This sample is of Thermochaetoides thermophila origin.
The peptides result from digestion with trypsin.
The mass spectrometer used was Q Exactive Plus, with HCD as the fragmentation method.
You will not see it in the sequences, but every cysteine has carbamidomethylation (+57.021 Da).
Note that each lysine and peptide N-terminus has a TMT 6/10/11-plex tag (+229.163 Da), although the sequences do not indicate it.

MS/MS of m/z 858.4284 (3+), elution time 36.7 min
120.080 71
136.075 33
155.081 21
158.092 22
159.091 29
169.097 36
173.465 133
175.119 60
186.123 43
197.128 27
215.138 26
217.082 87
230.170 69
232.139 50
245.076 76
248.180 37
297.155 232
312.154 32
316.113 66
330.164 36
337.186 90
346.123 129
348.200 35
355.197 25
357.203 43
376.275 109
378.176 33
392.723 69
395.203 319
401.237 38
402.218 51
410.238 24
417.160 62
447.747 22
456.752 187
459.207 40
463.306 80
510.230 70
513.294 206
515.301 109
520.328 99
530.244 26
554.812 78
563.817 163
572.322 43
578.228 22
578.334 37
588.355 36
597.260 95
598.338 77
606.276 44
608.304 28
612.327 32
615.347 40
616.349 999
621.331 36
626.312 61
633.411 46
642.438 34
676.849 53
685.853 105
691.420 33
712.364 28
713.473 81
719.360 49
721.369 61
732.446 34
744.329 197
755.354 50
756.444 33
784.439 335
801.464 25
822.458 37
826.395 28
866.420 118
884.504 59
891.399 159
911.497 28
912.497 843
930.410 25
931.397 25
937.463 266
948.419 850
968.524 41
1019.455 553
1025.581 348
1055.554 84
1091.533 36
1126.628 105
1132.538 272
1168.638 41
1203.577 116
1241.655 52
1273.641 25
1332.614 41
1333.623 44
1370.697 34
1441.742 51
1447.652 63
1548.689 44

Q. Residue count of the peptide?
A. 22 residues in total.

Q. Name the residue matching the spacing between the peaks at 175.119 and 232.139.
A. Here the gap is 57.020, a match for glycine (G) with its residue mass of 57.021.

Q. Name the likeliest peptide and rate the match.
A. GDLTPAQITDEALAGFFSDYGR, probability 0.99

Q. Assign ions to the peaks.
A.
120.080  imm. F
136.075  imm. Y
158.092  y1-NH3+
169.097  internal-PA
175.119  y1+
197.128  internal-LT-H2O
215.138  internal-LT
217.082  internal-TD
230.170  intact tag
232.139  y2+
245.076  internal-DE
297.155  internal-PAQ
312.154  internal-DLT-H2O
316.113  internal-DEA
330.164  internal-DLT
346.123  internal-TDE
378.176  y3-NH3+
395.203  y3+
402.218  b2+
410.238  internal-PAQI
417.160  internal-TDEA
459.207  internal-ITDE
510.230  y4+
515.301  b3+
588.355  a4+
597.260  y5+
598.338  b4-H2O+
616.349  b4+
626.312  internal-PAQITD
744.329  y6+
756.444  a6+
784.439  b6+
884.504  a7+
891.399  y7+
912.497  b7+
930.410  y8-H2O+
931.397  y8-NH3+
948.419  y8+
1019.455  y9+
1025.581  b8+
1126.628  b9+
1132.538  y10+
1203.577  y11+
1241.655  b10+
1332.614  y12+
1333.623  y12+ M+1
1370.697  b11+
1441.742  b12+
1447.652  y13+
1548.689  y14+
Likely interfering peptide: VVTIAPSMFDSAMTAMLSDK (3+), giving y1+ 376.275, y3+ 578.334, b4+ 642.438, y4+ 691.420, b5+ 713.473, y5+ 822.458